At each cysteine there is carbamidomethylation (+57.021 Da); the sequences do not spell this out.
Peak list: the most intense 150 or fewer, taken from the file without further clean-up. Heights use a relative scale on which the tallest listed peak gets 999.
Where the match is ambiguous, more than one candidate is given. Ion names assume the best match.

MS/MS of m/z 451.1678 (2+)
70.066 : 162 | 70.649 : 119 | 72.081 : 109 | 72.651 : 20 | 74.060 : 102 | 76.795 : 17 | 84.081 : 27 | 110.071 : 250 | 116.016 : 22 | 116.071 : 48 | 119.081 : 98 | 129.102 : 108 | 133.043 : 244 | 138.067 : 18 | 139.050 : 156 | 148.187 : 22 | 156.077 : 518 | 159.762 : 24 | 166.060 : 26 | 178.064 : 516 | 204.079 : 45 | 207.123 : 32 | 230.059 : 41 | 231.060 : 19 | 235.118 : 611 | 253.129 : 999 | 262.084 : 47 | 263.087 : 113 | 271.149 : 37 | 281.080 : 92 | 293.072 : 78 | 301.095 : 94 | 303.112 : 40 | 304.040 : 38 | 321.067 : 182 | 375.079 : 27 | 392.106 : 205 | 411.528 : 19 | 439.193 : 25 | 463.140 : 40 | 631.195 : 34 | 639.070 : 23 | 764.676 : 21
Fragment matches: 156.077 y1+, 253.129 y2+, 439.193 y4+, 321.067 b2+, 392.106 b3+, 463.140 b4+, 138.067 y1-H2O+, 235.118 y2-H2O+, 631.195 b6-H2O+, 133.043 a1+, 293.072 a2+, 303.112 internal CAA, 70.066 immonium P, 110.071 immonium H
Ranking:
#1 CCAAADPH (prob. 98%)
Calculated mass: 900.3218 Da | Species: Homo sapiens | Measured neutral mass: 900.321 Da | Order not fixed by the main ion series: A5-D6

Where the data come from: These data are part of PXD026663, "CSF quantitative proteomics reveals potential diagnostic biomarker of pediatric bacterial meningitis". Organism(s): Homo sapiens. Experimental condition: material: cerebrospinal fluid. The digesting enzyme was trypsin. For these measurements the instrument was Q Exactive. Charge deconvolution was applied to those fragments whose charge was readable.